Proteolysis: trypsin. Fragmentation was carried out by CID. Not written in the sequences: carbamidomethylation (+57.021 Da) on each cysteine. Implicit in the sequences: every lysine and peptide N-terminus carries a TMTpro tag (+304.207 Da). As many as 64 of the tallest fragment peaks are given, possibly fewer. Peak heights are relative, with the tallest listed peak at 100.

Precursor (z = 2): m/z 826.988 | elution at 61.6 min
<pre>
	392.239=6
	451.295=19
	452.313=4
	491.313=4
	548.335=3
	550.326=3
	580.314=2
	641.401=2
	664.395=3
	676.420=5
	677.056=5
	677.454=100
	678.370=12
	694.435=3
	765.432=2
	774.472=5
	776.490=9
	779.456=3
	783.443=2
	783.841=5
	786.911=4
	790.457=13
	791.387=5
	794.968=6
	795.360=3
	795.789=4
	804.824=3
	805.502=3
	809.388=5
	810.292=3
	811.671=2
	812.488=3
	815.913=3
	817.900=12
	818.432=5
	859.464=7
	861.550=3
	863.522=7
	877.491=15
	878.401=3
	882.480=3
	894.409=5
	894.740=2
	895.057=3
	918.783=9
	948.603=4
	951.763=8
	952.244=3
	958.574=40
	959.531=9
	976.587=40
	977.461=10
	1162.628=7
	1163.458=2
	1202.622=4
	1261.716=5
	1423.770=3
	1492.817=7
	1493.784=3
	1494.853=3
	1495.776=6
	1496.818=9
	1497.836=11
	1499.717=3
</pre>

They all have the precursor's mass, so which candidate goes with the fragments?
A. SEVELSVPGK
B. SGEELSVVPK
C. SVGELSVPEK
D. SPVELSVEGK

Candidate C.

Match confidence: 0.95
Fragment ions: y4 (776.490); y5 (863.522); y8 (1162.628); y9 (1261.716); b1 (392.239); b2 (491.313); b3 (548.335); b5 (790.457); b6 (877.491); b7 (976.587); b9 (1202.622); b6-H2O (859.464); b7-H2O (958.574)